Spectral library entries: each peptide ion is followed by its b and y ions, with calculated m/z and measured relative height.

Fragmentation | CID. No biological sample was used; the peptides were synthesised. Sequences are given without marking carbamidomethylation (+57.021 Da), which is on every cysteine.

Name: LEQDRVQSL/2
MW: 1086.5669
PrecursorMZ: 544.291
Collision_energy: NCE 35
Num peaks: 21
219.134 440 y2
243.134 244 b2
321.664 1 b5(2+)
347.193 108 y3
359.198 8 y6(2+)
371.193 68 b3
371.198 68 b6(2+)
423.227 244 y7(2+)
435.227 405 b7(2+)
446.261 84 y4
478.743 748 b8(2+)
486.219 56 b4
487.749 106 y8(2+)
602.362 65 y5
642.321 180 b5
717.389 132 y6
741.389 420 b6
845.448 500 y7
869.448 999 b7
956.480 55 b8
974.490 24 y8

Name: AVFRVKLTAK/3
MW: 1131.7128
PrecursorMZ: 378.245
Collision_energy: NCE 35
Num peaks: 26
147.113 17 y1
160.102 1 y3(2+)
171.113 58 b2
216.644 8 y4(2+)
218.150 7 y2
237.645 5 b4(2+)
280.692 3 y5(2+)
287.179 4 b5(2+)
318.181 2 b3
319.198 25 y3
330.226 5 y6(2+)
351.227 5 b6(2+)
408.277 37 y7(2+)
432.282 56 y4
458.292 7 b8(2+)
474.282 43 b4
481.811 999 y8(2+)
493.811 23 b9(2+)
531.345 172 y9(2+)
560.377 5 y5
573.351 12 b5
659.445 3 y6
701.446 11 b6
814.530 2 b7
815.546 1 y7
915.577 1 b8

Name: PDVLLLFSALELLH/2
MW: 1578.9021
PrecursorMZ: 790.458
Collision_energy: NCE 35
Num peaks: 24
269.161 33 y2
312.155 82 b3
382.245 62 y3
425.239 171 b4
465.258 9 y8(2+)
511.287 245 y4
538.324 324 b5
624.372 253 y5
651.408 439 b6
684.419 8 y12(2+)
695.409 385 y6
782.441 419 y7
798.476 70 b7
885.508 214 b8
929.509 999 y8
956.545 93 b9
1042.593 659 y9
1069.629 230 b10
1155.677 206 y10
1198.672 131 b11
1268.761 136 y11
1311.756 68 b12
1367.830 58 y12
1424.840 96 b13

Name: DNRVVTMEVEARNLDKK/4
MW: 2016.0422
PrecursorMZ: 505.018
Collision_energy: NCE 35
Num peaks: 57
147.113 14 y1
193.593 5 b3(2+)
206.459 2 y5(3+)
230.077 19 b2
243.127 40 b4(2+)
252.163 5 y4(2+)
258.492 20 y6(3+)
275.208 105 y2
282.171 8 y7(3+)
292.661 101 b5(2+)
309.184 12 y5(2+)
325.186 24 y8(3+)
343.185 106 b6(2+)
358.208 69 y9(3+)
386.178 60 b3
387.235 40 y6(2+)
390.235 35 y3
401.223 34 y10(3+)
408.705 87 b7(2+)
422.754 120 y7(2+)
444.903 262 y11(3+)
467.570 178 b12(3+)
473.227 216 b8(2+)
478.585 262 y12(3+)
485.247 459 b4
487.275 411 y8(2+)
505.584 1 b13(3+)
511.608 18 y13(3+)
522.761 72 b9(2+)
536.809 352 y9(2+)
543.279 51 b14(3+)
581.621 79 b15(3+)
584.315 292 b5
587.282 146 b10(2+)
596.665 230 y15(3+)
601.330 873 y10(2+)
617.362 35 y5
624.320 102 b16(3+)
634.679 63 y16(3+)
666.851 612 y11(2+)
685.363 199 b6
700.851 82 b12(2+)
717.375 999 y12(2+)
757.873 18 b13(2+)
766.909 70 y13(2+)
773.463 7 y6
814.415 21 b14(2+)
816.403 47 b7
816.443 47 y14(2+)
844.500 10 y7
871.928 82 b15(2+)
894.493 2 y15(2+)
945.446 26 b8
951.515 1 y16(2+)
973.543 1 y8
1044.514 1 b9
1072.611 1 y9

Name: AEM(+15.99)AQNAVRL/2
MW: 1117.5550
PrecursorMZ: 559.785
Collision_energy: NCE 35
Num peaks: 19
201.087 40 b2
288.203 532 y2
348.122 91 b3
386.227 15 y7(2+)
387.271 189 y3
419.159 74 b4
458.309 141 y4
459.745 340 y8(2+)
494.237 999 b9(2+)
524.266 97 y9(2+)
547.218 111 b5
572.352 229 y5
661.261 54 b6
700.410 159 y6
732.298 89 b7
771.447 209 y7
831.367 277 b8
918.483 75 y8
987.468 18 b9